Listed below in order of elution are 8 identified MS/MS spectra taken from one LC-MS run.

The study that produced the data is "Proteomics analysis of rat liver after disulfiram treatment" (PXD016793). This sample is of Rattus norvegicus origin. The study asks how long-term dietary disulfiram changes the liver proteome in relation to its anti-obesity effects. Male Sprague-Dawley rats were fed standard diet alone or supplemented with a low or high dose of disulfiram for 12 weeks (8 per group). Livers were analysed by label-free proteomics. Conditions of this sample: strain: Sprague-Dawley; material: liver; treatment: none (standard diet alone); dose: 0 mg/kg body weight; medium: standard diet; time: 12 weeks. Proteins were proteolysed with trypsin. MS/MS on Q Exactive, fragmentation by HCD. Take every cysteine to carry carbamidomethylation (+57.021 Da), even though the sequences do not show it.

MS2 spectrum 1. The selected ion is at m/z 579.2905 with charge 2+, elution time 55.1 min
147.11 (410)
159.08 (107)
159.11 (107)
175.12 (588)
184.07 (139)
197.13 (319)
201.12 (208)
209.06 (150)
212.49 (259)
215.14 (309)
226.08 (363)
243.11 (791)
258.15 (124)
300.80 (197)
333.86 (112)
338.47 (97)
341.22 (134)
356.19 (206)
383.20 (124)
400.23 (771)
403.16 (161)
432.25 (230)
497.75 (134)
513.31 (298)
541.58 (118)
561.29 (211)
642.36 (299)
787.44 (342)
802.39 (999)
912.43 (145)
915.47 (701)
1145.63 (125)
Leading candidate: NQLCEIPQR (prob. 0.99)
Calculated monoisotopic mass: 1156.5659 Da
Backbone bonds with an ion: 6 of 8
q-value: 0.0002
Neutral mass: 1156.566 Da
Stretches of unproven order: N1-Q2, P7-Q8
Assigned peaks: 175.12 (y1); 400.23 (y3); 513.31 (y4); 642.36 (y5); 802.39 (y6); 915.47 (y7); 243.11 (b2); 356.19 (b3); 383.20 (y3-NH3); 226.08 (b2-NH3); 403.16 (internal-LCE)

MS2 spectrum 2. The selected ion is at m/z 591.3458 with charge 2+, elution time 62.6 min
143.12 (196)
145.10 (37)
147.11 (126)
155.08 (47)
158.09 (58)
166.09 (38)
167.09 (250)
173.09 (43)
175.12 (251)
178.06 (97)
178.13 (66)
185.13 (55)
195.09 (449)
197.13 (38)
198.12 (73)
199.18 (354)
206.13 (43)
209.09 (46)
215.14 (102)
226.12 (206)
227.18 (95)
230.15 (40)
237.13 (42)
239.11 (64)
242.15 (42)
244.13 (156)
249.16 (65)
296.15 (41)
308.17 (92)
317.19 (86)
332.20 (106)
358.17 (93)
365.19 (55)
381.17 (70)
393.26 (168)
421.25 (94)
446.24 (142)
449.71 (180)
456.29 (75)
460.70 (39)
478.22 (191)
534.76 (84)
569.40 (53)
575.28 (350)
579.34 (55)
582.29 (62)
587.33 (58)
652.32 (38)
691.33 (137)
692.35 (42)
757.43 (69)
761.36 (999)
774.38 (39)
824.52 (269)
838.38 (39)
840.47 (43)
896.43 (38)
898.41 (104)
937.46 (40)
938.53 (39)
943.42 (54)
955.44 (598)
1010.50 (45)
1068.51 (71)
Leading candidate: DKNPASPLIVK (prob. 0.90)
Calculated monoisotopic mass: 1180.6816 Da
Backbone bonds with an ion: 4 of 10
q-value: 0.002
Neutral mass: 1180.677 Da
Stretches of unproven order: D1-K2, P4-S6, P7-V10
Assigned peaks: 147.11 (y1); 569.40 (y5); 824.52 (y8); 244.13 (b2); 358.17 (b3); 226.12 (b2-H2O)
Probable second peptide in the scan: LLGHWEEAAR/2 at m/z 591.31, with 175.12 (y1); 227.18 (b2); 317.19 (y3); 421.25 (b4); 446.24 (y4); 575.28 (y5); 761.36 (y6); 898.41 (y7); 955.44 (y8); 1068.51 (y9)

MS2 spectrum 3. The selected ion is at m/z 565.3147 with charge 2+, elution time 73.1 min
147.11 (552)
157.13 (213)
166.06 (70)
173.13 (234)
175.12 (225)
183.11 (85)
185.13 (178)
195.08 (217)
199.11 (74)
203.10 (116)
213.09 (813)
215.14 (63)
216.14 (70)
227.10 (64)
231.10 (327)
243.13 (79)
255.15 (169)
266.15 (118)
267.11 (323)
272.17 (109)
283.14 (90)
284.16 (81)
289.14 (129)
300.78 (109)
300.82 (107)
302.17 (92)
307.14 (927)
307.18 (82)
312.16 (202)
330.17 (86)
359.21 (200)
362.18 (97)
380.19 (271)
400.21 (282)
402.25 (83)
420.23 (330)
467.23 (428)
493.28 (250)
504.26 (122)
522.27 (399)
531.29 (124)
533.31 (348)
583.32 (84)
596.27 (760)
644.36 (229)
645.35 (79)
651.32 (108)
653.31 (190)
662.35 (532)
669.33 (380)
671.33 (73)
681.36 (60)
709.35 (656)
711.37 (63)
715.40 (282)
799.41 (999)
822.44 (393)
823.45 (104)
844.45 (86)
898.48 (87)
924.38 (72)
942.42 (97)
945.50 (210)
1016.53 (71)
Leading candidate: IATEAIENIR (prob. 0.90)
Calculated monoisotopic mass: 1128.6139 Da
Backbone bonds with an ion: 8 of 9
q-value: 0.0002
Neutral mass: 1128.615 Da
Stretches of unproven order: N8-I9
Assigned peaks: 175.12 (y1); 402.25 (y3); 531.29 (y4); 644.36 (y5); 715.40 (y6); 844.45 (y7); 945.50 (y8); 1016.53 (y9); 185.13 (b2); 157.13 (a2)

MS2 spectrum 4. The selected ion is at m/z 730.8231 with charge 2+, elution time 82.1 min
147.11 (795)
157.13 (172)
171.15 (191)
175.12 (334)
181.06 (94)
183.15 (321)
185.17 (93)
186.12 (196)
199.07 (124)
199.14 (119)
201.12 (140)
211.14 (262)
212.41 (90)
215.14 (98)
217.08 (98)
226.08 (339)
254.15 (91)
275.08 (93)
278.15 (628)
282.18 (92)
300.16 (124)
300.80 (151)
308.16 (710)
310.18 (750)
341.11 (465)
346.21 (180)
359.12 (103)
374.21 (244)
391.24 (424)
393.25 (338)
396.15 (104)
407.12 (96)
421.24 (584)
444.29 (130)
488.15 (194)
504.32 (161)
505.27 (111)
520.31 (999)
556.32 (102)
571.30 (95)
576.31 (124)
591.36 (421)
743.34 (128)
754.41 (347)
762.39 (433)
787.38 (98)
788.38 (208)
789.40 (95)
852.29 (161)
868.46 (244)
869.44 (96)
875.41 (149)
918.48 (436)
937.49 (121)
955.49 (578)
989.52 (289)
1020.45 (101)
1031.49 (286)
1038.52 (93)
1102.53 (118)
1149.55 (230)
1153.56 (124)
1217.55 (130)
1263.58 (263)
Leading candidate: ENDM[Oxidation]SNYSLLMK (prob. 0.99)
Calculated monoisotopic mass: 1459.6323 Da
Backbone bonds with an ion: 10 of 11
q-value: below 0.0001
Neutral mass: 1459.632 Da
Stretches of unproven order: E1-N2
Assigned peaks: 147.11 (y1); 278.15 (y2); 391.24 (y3); 504.32 (y4); 591.36 (y5); 754.41 (y6); 868.46 (y7); 955.49 (y8); 1102.53 (y9); 1217.55 (y10); 359.12 (b3); 374.21 (y3-NH3); 937.49 (y8-H2O); 1153.56 (y10-CH4SO); 226.08 (b2-H2O); 341.11 (b3-H2O); 488.15 (b4-H2O); 852.29 (b7-H2O)

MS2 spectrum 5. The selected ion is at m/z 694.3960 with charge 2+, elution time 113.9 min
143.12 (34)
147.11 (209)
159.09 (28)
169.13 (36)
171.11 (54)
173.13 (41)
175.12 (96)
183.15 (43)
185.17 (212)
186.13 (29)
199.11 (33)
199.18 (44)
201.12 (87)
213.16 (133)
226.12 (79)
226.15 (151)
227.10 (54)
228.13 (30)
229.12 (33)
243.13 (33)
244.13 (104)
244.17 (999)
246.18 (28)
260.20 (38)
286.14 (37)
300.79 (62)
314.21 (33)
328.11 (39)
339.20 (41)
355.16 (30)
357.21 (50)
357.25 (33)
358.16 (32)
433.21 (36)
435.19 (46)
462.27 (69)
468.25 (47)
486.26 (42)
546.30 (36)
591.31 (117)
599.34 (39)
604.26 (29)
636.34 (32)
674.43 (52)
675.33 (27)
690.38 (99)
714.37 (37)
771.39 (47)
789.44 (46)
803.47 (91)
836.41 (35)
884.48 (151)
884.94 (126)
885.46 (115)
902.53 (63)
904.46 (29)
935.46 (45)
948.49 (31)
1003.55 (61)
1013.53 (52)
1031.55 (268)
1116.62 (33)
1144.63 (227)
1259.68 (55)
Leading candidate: KDIELDGLFIPK (prob. 0.99)
Calculated monoisotopic mass: 1386.7759 Da
Backbone bonds with an ion: 11 of 11
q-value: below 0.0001
Neutral mass: 1386.777 Da
Stretches of unproven order: none
Assigned peaks: 147.11 (y1); 244.17 (y2); 357.25 (y3); 674.43 (y6); 789.44 (y7); 902.53 (y8); 1259.68 (y11); 244.13 (b2); 357.21 (b3); 486.26 (b4); 599.34 (b5); 714.37 (b6); 771.39 (b7); 884.48 (b8); 1031.55 (b9); 1144.63 (b10); 226.15 (y2-H2O); 226.12 (b2-H2O); 227.10 (b2-NH3); 339.20 (b3-H2O); 468.25 (b4-H2O); 1013.53 (b9-H2O); 1003.55 (a9); 143.12 (internal-GL-CO); 171.11 (internal-GL); 201.12 (internal-DI-CO); 229.12 (internal-DI); 243.13 (internal-IE); 286.14 (internal-LDG); 358.16 (internal-DIE); 433.21 (internal-DGLF)

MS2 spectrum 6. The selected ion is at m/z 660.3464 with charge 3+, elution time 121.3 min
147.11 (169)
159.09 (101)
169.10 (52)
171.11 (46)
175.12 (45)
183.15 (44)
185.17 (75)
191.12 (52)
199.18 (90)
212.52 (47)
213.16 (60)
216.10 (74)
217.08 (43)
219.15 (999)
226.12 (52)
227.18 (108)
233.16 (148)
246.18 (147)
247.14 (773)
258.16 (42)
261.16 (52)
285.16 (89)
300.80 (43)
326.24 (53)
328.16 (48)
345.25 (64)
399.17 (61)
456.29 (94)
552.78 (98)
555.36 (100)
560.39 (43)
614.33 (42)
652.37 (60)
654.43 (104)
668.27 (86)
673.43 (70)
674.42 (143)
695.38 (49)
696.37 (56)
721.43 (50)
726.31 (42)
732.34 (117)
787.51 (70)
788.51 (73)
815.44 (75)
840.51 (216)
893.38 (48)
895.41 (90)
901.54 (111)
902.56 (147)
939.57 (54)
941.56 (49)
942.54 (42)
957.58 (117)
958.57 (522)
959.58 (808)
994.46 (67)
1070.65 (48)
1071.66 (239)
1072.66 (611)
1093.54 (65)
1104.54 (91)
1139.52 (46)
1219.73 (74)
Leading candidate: SSQHNNPQFVWVVPALR (prob. 0.90)
Calculated monoisotopic mass: 1978.0173 Da
Backbone bonds with an ion: 8 of 16
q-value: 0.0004
Neutral mass: 1978.017 Da
Stretches of unproven order: S1-N6, P7-Q8, P14-L16
Assigned peaks: 175.12 (y1); 456.29 (y4); 555.36 (y5); 654.43 (y6); 840.51 (y7); 939.57 (y8); 668.27 (b6); 893.38 (b8); 1139.52 (b10); 159.09 (immonium W)

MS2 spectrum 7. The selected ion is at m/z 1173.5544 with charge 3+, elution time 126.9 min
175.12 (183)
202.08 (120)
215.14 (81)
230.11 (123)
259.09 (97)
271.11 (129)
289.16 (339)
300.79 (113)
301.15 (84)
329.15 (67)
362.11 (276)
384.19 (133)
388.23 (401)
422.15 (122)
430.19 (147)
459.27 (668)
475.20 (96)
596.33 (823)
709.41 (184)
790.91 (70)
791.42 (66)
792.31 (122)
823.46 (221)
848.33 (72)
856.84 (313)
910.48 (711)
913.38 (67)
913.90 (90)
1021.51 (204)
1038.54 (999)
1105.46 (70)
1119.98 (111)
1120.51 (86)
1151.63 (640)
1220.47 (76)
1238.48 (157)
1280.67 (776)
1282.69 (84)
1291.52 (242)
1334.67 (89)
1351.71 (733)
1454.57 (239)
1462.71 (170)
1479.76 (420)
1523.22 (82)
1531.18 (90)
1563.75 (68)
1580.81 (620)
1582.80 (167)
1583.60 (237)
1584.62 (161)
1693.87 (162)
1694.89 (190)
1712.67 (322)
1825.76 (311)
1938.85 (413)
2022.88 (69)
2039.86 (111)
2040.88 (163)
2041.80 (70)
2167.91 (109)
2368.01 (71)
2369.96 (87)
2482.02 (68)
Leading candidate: NSCISEEERDAYEELLTQAEIQSNIHAVNR (prob. 0.99)
Calculated monoisotopic mass: 3517.6380 Da
Backbone bonds with an ion: 24 of 29
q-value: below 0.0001
Neutral mass: 3517.641 Da
Stretches of unproven order: N1-S2, S5-R9
Assigned peaks: 175.12 (y1); 289.16 (y2); 388.23 (y3); 459.27 (y4); 596.33 (y5); 709.41 (y6); 823.46 (y7); 910.48 (y8); 1038.54 (y9); 1151.63 (y10); 1280.67 (y11); 1351.71 (y12); 1479.76 (y13); 1580.81 (y14); 790.91 (y14^2+); 1693.87 (y15); 202.08 (b2); 362.11 (b3); 475.20 (b4); 1105.46 (b9); 1220.47 (b10); 1291.52 (b11); 1454.57 (b12); 1583.60 (b13); 792.31 (b13^2+); 1712.67 (b14); 856.84 (b14^2+); 1825.76 (b15); 913.38 (b15^2+); 1938.85 (b16); 2039.86 (b17); 2167.91 (b18); 1119.98 (b19^2+); 2368.01 (b20); 1021.51 (y9-NH3); 1334.67 (y12-NH3); 848.33 (b14-NH3^2+); 2022.88 (b17-NH3); 215.14 (internal-LT); 230.11 (internal-TQ); 259.09 (internal-EE); 301.15 (internal-TQA); 329.15 (internal-QAE); 422.15 (internal-YEE); 430.19 (internal-TQAE); 2040.88 (b17 iso1)

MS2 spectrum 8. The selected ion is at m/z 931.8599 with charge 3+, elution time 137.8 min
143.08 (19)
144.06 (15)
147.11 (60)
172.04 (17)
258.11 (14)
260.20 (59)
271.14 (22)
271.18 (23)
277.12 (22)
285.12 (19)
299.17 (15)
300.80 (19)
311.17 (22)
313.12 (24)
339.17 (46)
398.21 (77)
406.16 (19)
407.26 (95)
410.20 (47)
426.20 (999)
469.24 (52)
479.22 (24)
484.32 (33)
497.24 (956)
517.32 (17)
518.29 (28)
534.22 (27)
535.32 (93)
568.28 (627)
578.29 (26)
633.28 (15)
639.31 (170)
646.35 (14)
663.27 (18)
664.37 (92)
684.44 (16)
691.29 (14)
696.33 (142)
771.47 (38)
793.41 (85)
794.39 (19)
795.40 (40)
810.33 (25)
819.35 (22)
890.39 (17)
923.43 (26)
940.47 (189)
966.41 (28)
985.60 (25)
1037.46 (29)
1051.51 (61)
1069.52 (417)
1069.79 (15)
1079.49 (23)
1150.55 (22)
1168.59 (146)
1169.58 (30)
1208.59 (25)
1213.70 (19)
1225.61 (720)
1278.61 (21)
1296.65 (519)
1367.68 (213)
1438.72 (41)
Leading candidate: [Gln->pyro-Glu]-QNIASVLDVNLLGM[Oxidation]IEVTLSTVPLVR (prob. 0.90)
Calculated monoisotopic mass: 2792.5358 Da
Backbone bonds with an ion: 8 of 25
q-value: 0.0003
Neutral mass: 2792.558 Da
Stretches of unproven order: Q1-I3, V6-I15, E16-V17, T18-L19, T21-V22, P23-R26
Assigned peaks: 484.32 (y4); 684.44 (y6); 771.47 (y7); 985.60 (y9); 1213.70 (y11); 339.17 (b3); 410.20 (b4); 497.24 (b5); 479.22 (b5-H2O); 578.29 (b6-H2O); 311.17 (a3)